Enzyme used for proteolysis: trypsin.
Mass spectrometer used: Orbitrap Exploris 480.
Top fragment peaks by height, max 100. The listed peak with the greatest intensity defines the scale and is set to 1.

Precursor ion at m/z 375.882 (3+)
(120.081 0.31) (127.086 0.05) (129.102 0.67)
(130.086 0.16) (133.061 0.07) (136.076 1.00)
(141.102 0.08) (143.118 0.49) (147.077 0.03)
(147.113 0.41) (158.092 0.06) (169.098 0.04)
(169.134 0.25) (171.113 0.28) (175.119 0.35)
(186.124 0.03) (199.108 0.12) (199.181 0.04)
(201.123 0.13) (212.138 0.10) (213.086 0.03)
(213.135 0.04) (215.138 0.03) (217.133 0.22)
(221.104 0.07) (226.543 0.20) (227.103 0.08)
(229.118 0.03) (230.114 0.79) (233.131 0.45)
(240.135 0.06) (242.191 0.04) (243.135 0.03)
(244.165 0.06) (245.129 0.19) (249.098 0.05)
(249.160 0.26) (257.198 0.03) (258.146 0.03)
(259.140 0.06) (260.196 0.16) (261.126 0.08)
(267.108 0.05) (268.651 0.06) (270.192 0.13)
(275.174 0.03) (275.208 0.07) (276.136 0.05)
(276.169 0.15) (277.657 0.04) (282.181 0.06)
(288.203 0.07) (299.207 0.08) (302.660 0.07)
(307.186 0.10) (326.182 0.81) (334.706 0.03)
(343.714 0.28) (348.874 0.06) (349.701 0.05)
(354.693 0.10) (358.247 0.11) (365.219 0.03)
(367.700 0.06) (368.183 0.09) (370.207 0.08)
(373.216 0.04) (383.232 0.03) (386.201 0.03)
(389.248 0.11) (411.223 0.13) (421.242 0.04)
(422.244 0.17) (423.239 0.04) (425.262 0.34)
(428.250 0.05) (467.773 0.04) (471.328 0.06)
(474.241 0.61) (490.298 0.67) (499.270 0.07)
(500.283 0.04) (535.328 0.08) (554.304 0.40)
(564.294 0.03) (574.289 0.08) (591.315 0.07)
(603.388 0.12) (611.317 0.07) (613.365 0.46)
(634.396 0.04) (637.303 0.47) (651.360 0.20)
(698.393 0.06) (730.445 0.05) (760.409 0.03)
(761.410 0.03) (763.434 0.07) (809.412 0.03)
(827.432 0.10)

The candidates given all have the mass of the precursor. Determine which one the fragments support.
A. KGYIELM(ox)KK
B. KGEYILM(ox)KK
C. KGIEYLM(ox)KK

C = KGIEYLM(ox)KK. Counting the matched b and y ions gives 7 for A, 7 for B and 12 for C.

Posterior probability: 0.99
Annotation:
147.113	y1 +K
275.208	y2 +K
422.244	y3 +M(ox)
535.328	y4 +L
698.393	y5 +Y
349.701	y5++
827.432	y6 +E
499.270	y8++ +GI
186.124	b2 +KG
299.207	b3 +I
428.250	b4 +E
591.315	b5 +Y
129.102	y1-H2O
130.086	y1-NH3
257.198	y2-H2O
358.247	y3-CH4SO
471.328	y4-CH4SO
634.396	y5-CH4SO
763.434	y6-CH4SO
169.098	b2-NH3
282.181	b3-NH3
141.102	b3-H2O++
411.223	b4-NH3
574.289	b5-NH3
370.207	p-NH3+++
136.076	Imm-Y